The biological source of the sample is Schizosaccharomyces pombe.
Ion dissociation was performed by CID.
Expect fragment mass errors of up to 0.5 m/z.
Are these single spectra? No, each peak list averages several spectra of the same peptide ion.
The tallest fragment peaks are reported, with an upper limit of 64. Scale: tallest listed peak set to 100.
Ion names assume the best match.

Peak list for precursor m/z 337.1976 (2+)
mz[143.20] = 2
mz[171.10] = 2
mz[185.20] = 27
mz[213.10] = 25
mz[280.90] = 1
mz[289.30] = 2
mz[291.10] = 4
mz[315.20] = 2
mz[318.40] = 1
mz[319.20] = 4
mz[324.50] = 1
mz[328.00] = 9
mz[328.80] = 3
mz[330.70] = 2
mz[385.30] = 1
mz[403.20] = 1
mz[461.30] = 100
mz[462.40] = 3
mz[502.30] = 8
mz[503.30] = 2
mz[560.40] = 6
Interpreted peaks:
y3 +AAK	289.30
y5 +GD	461.30
y6 +V	560.40
b2 +LV	213.10
b4 +GD	385.30
a2	185.20
precursor-H2O²⁺	328.00
y5 isotope	462.40
Peptide call: LVGDAAK (0.90)
Modifications: none | Theoretical neutral mass: 672.3806 Da | Backbone bonds with an ion: 3 of 6 | Protein: Ribosome-associated molecular chaperone sks2 (sks2, Q10284) | Location: 52-58